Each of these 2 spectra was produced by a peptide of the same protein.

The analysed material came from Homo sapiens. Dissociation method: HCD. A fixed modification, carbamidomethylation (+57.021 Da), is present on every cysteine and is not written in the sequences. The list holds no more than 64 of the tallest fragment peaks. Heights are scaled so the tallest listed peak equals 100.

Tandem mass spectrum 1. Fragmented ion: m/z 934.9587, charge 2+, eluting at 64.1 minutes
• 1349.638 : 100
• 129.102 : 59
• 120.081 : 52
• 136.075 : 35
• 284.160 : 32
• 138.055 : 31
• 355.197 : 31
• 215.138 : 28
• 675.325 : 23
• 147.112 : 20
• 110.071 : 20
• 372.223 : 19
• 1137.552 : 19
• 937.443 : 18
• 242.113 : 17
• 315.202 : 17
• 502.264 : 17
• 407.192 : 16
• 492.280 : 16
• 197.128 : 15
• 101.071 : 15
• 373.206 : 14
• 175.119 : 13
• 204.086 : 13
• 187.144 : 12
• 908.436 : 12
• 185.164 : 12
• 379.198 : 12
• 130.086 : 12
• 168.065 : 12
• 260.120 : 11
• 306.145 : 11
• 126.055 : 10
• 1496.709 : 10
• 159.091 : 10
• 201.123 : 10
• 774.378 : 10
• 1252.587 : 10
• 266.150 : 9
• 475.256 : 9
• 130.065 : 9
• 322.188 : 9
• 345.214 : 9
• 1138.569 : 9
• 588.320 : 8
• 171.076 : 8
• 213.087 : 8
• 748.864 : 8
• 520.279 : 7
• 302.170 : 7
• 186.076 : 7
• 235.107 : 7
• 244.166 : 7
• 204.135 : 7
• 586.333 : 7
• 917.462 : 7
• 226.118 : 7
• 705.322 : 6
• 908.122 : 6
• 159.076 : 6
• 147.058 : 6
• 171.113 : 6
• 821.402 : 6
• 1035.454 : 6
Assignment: LTSAFPDSLYECLPAKG, 99%
Annotation: y12 at 1349.638 | imm(F) at 120.081 | imm(Y) at 136.075 | b3-H2O at 284.160 | b4-H2O at 355.197 | b2 at 215.138 | y12++ at 675.325 | y4 at 372.223 | y10 at 1137.552 | y8 at 937.443 | b5-H2O at 502.264 | int TSAF at 407.192 | a5 at 492.280 | b2-H2O at 197.128 | b4 at 373.206 | a2 at 187.144 | int SAF at 306.145 | y13 at 1496.709 | int SL at 201.123 | y7 at 774.378 | y11 at 1252.587 | a4 at 345.214 | int PD at 213.087 | y13++ at 748.864 | b5 at 520.279 | b3 at 302.170 | y2 at 204.135 | int SA at 159.076

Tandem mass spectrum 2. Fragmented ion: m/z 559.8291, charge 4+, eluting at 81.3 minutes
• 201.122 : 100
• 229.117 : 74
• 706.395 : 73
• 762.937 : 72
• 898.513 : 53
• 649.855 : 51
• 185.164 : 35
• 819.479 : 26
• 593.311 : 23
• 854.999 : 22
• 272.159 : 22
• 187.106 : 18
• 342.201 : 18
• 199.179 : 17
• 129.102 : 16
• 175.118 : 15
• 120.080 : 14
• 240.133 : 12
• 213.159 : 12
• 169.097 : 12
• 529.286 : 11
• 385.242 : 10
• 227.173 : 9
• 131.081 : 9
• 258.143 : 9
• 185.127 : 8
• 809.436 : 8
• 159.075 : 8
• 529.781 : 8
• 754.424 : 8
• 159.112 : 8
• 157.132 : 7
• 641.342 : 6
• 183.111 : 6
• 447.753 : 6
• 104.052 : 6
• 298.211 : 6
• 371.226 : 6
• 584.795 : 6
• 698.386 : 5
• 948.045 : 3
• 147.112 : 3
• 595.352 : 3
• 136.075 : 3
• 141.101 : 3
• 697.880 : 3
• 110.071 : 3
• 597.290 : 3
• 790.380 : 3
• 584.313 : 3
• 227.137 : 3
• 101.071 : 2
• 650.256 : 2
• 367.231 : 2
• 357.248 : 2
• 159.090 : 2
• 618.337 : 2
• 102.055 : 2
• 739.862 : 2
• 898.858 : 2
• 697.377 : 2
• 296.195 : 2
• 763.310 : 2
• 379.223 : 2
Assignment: DLIVSALLLIQYHLAQGGRR, 99%
Annotation: a2 at 201.122 | b2 at 229.117 | y12++ at 706.395 | y13++ at 762.937 | y16++ at 898.513 | y11++ at 649.855 | int IV-CO at 185.164 | y14++ at 819.479 | y10++ at 593.311 | y15++ at 854.999 | int SAL at 272.159 | int VS at 187.106 | b3 at 342.201 | int LI-CO at 199.179 | y1 at 175.118 | int VSA-H2O at 240.133 | int IV at 213.159 | int VS-H2O at 169.097 | y9++ at 529.286 | int SALL at 385.242 | int LI at 227.173 | int SA-CO at 131.081 | int VSA at 258.143 | int AL at 185.127 | int SA at 159.075 | y13-NH3++ at 754.424 | int VS-CO at 159.112 | int AL-CO at 157.132 | y11-NH3++ at 641.342 | y8++ at 447.753 | int ALL at 298.211 | int IVSA at 371.226 | y10-NH3++ at 584.795 | y17++ at 948.045 | imm(Y) at 136.075 | y12-NH3++ at 697.880 | imm(H) at 110.071 | imm(Q) at 101.071 | y7++ at 379.223

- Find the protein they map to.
  A-kinase anchor protein 3 (AKAP3, O75969).

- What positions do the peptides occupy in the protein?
  DLIVSALLLIQYHLAQGGRR (526-545), LTSAFPDSLYECLPAKG (706-722).

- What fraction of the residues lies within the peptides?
  4% of the sequence (37 out of 853 residues).